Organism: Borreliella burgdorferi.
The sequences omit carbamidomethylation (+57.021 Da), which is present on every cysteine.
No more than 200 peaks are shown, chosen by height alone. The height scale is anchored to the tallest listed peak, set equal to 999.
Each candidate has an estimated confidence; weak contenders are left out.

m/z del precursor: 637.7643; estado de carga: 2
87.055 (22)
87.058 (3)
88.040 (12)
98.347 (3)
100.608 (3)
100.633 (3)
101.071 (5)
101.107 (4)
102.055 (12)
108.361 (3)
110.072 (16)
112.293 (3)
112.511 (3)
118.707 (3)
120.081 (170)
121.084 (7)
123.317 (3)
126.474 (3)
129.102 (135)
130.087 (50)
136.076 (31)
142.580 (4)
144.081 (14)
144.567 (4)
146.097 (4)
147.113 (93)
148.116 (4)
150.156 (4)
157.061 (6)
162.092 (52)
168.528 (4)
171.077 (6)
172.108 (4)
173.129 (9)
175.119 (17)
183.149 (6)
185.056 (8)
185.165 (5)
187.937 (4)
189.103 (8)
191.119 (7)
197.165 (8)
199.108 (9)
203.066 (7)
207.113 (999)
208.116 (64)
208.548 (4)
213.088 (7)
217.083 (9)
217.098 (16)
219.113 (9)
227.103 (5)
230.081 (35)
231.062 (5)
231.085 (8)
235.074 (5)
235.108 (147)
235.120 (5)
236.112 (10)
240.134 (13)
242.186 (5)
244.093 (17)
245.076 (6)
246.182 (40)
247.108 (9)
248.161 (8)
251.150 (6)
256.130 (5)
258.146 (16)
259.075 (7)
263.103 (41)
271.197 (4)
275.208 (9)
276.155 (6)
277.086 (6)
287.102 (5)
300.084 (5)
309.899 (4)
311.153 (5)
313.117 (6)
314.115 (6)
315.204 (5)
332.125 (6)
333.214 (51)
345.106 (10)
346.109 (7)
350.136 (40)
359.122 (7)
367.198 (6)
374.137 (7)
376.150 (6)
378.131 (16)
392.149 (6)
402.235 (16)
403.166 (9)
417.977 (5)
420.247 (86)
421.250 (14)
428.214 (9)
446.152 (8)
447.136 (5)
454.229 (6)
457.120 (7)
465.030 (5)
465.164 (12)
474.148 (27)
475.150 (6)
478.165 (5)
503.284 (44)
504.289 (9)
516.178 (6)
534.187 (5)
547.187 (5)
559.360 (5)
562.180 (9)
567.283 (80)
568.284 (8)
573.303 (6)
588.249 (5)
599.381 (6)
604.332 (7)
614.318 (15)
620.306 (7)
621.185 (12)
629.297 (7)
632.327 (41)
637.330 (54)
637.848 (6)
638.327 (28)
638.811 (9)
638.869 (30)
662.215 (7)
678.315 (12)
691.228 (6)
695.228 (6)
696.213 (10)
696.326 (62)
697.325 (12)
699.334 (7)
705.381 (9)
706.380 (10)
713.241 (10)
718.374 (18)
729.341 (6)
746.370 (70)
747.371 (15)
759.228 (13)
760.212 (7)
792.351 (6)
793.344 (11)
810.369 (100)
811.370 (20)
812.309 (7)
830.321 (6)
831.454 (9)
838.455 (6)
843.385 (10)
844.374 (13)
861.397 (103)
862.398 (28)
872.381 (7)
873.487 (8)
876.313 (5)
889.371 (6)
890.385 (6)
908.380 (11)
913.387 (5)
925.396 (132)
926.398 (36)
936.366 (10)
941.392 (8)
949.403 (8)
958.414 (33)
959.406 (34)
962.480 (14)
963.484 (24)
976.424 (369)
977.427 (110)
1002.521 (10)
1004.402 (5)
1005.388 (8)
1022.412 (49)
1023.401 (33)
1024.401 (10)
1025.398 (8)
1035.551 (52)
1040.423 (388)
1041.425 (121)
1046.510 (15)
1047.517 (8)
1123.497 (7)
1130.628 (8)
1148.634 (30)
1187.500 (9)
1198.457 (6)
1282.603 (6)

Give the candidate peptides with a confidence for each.
  SFDDNEM(+15.99)SSVK - almost certain

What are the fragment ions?
87.06	imm. N
88.04	imm. D
101.11	imm. K
102.06	imm. E
120.08	imm. F
121.08	imm. F iso1
129.10	y1-18
130.09	y1-17
147.11	y1
148.12	y1 iso1
203.07	int DD-28
207.11	a2
208.12	a2 iso1
217.10	b2-18
230.08	int DN
231.06	int DD
231.09	int DN iso1
235.07	int M(+15.99)S
235.11	b2
236.11	b2 iso1
244.09	int NE
246.18	y2
259.08	int EM(+15.99)-18
263.10	int FD
277.09	int EM(+15.99)
315.20	y3-18
332.13	b3-18
333.21	y3
345.11	int DDN
350.14	b3
359.12	int DNE
378.13	int FDD
402.24	y4-18
420.25	y4
421.25	y4 iso1
465.16	b4
474.15	int DDNE
475.15	int DDNE iso1
478.17	int NEM(+15.99)S
503.28	y5-64
504.29	y5-64 iso1
562.18	b5-17
567.28	y5
568.28	y5 iso1
632.33	y6-64
678.32	y6-18
691.23	b6-17
696.33	y6
697.33	y6 iso1
746.37	y7-64
747.37	y7-64 iso1
792.35	y7-18
793.34	y7-17
810.37	y7
811.37	y7 iso1
861.40	y8-64
862.40	y8-64 iso1
925.40	y8
926.40	y8 iso1
976.42	y9-64
977.43	y9-64 iso1
1022.41	y9-18
1023.40	y9-17
1024.40	y9-17 iso1
1025.40	y9-17 iso2
1040.42	y9
1041.43	y9 iso1
1123.50	y10-64
1187.50	y10

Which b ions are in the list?
b2, b3 and b4.

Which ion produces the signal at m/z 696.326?
For m/z 696.326, the assignment is y6: the last 6 residues (EMSSVK), charge 1+.